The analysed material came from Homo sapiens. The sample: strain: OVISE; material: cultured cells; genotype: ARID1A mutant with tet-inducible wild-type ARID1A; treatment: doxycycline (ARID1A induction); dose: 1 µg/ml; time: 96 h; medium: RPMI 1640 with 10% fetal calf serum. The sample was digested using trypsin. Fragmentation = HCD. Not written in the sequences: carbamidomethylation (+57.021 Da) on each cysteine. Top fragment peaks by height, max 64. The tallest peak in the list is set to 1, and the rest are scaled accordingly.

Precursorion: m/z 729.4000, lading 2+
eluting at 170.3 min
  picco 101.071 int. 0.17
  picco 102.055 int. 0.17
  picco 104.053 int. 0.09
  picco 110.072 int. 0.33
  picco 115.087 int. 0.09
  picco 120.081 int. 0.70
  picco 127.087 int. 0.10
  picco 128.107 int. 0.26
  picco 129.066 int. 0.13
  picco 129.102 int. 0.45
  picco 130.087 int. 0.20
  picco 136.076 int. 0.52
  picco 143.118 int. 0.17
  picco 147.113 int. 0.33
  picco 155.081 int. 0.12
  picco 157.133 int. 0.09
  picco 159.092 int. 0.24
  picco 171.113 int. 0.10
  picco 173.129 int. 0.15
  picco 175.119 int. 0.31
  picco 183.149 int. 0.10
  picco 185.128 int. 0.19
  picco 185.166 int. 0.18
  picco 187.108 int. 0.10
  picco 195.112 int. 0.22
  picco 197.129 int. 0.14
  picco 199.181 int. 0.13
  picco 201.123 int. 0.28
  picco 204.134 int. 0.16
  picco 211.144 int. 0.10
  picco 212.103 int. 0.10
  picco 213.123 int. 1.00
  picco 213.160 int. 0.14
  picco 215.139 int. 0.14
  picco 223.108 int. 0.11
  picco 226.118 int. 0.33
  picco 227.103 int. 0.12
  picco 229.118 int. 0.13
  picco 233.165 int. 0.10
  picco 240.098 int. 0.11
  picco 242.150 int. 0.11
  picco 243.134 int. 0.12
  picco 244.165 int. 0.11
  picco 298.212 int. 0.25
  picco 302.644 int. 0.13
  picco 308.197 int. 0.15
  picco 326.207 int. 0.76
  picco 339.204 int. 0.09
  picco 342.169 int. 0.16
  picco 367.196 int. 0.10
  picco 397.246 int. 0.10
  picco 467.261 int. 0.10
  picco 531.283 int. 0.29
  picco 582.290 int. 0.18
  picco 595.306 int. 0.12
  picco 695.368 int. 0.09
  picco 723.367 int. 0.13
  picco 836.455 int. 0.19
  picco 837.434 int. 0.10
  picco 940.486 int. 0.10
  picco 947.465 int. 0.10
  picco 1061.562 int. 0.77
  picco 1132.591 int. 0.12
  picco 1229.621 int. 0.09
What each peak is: y1 +K = 147.113; y2 +G = 204.134; y3 +Y = 367.196; y5 +DL = 595.306; y6 +Q = 723.367; y7 +I = 836.455; y9 +PQ = 1061.562; y9(2+) = 531.283; y10 +A = 1132.591; b2 +[+42.0106]-LG = 213.123; b3 +L = 326.207; b4 +A = 397.246; y1-18 = 129.102; y1-17 = 130.087; y2-17 = 187.108; b2-18 = 195.112; b3-18 = 308.197; a1 = 128.107; a2 = 185.128; a3 = 298.212; int. GL-28 = 143.118; int. GL = 171.113; int. DL-28 = 201.123; int. PQ = 226.118; int. DL = 229.118; int. QI = 242.150; int. PQI = 339.204; int. PQIQ = 467.261; int. PQIQD = 582.290; int. PQIQDL = 695.368; imm(Q) = 101.071; imm(Y) = 136.076
Best hit: [+42.0106]-LGLAPQIQDLYGK (confident)
Modified residues: acetylation on the N-terminus
Chemical formula: C67H108N16O20
Share of listed intensity explained: 62%
Protein match: Ras GTPase-activating-like protein IQGAP1 (IQGAP1, P46940)
Species: Homo sapiens
Residues the ladder does not order: L1-G2, P5-Q6, D9-L10